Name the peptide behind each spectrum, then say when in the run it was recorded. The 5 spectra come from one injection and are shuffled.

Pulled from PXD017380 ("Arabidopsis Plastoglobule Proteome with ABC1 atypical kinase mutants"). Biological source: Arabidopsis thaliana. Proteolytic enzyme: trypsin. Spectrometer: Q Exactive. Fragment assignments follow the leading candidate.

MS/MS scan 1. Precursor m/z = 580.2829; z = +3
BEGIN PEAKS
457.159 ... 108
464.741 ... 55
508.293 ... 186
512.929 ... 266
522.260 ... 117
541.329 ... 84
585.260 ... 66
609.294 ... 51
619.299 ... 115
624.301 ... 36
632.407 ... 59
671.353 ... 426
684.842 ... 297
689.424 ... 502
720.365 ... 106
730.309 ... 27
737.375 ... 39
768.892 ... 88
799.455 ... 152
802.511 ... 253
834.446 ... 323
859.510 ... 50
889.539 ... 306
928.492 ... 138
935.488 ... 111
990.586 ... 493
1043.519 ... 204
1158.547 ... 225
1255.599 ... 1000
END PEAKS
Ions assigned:
508.293,y4
671.353,y5
799.455,y6
928.492,y7
1043.519,y8
522.260,y8 2+
1158.547,y9
1255.599,y10
684.842,y11 2+
720.365,y12 2+
768.892,y13 2+
512.929,y13 3+
619.299,y10-H2O 2+
457.159,int. PDDE
609.294,int. PAIPDD
Candidate: DSPAIPDDEKYSFVR
Certainty: near certain, 99%
Recorded at 33.3 min

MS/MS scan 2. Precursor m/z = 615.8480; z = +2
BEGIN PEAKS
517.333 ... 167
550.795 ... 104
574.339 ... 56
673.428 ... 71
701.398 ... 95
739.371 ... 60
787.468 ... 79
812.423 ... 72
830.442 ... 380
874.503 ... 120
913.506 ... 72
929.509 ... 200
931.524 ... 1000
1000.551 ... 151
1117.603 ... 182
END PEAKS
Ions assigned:
517.333,y5
673.428,y7
787.468,y8
874.503,y9
931.524,y10
1117.603,y11
913.506,y10-H2O
550.795,y11-NH3 2+
Candidate: IWGSNGVLVTGK
Certainty: near certain, 99%
Apparently also in the isolation window: DLAVEGNEIIR [z=2] - y6 701.398, y7 830.442, y8 929.509, y9 1000.551
Recorded at 34.2 min

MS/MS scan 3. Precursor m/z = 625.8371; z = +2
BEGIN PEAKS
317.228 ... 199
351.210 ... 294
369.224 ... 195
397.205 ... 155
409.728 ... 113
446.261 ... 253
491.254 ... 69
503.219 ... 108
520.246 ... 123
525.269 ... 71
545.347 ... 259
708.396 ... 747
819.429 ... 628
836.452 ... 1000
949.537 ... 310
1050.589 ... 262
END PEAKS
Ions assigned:
446.261,y4
708.396,y6
836.452,y7
949.537,y8
1050.589,y9
819.429,y7-NH3
409.728,y7-H2O 2+
397.205,b4-H2O
525.269,b5-H2O
491.254,int. YVEV
Candidate: EATIQYVEVAK
Certainty: near certain, 99%
Recorded at 31.1 min

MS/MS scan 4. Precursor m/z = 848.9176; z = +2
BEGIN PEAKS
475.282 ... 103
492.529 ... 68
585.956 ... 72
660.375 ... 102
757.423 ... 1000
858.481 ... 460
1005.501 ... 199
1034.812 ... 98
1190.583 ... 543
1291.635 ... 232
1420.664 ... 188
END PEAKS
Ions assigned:
475.282,y5
660.375,y7
757.423,y8
858.481,y9
1005.501,y10
1190.583,y12
1291.635,y13
1420.664,y14
Candidate: LYETGQM(ox)TPGQASLGK
Certainty: near certain, 99%
Recorded at 28.1 min

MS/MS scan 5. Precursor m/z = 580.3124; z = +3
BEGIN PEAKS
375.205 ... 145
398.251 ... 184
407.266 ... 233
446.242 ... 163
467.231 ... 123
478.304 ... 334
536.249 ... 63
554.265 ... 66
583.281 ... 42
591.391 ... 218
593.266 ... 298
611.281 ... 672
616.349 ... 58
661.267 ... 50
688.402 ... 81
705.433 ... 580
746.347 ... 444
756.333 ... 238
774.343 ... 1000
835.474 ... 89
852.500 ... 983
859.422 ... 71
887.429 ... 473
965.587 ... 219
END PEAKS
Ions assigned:
407.266,y3
478.304,y4
591.391,y5
705.433,y6
852.500,y7
965.587,y8
467.231,b4
554.265,b5
611.281,b6
774.343,b7
887.429,b8
688.402,y6-NH3
835.474,y7-NH3
536.249,b5-H2O
593.266,b6-H2O
756.333,b7-H2O
746.347,a7
375.205,int. LFN
446.242,int. FNIA
Candidate: HDTISGYLFNIAFLK
Certainty: near certain, 99%
Recorded at 44.3 min